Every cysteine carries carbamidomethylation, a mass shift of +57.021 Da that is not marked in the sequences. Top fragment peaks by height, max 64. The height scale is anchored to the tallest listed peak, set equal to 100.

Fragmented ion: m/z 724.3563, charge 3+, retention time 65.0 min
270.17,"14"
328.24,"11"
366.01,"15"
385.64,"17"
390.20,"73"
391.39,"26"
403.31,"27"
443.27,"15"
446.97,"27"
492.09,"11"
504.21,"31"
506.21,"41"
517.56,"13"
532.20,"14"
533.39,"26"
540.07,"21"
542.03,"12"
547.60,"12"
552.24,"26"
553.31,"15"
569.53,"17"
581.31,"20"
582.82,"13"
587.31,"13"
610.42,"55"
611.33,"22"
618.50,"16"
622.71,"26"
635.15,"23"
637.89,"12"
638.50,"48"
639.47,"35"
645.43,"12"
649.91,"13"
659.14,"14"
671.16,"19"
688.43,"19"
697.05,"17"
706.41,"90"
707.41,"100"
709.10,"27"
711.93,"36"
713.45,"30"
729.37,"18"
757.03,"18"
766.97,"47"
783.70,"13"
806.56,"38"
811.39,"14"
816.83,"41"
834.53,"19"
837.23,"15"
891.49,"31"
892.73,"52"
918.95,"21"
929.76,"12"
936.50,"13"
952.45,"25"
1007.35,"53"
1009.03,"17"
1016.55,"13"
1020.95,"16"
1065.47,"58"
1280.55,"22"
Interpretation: LDDLNSFFIVDPGVVYN(deam)DK
ID confidence: high, 85%
Modified residues: deamidation on N17; Theoretical neutral mass: 2170.0470 Da; Matched intensity: 27%; Backbone bonds with an ion: 6 of 18; Protein's organism: Verticillium longisporum; Residues whose order the peaks leave open: L1-F8, P12-V14, Y16-K19
Peaks accounted for:
- 540.07: y4
- 892.73: y8
- 446.97: y8++
- 1007.35: y9 +D
- 504.21: y9++
- 610.42: y11++ +IV
- 952.45: b8
- 1065.47: b9 +I
- 533.39: b9++
- 582.82: b10++ +V
- 766.97: b14++
- 816.83: b15++ +V

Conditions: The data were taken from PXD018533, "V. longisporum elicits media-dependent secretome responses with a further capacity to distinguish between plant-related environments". The sample is from Verticillium longisporum. Conditions of this sample: strain: Vl43; material: culture supernatant (exoproteome); medium: simulated xylem medium; time: 4 days in test medium after 4 days pre-culture. Proteolysis: trypsin. Instrument: LTQ Orbitrap Velos, CID. Fragment tolerance: 0.5 m/z.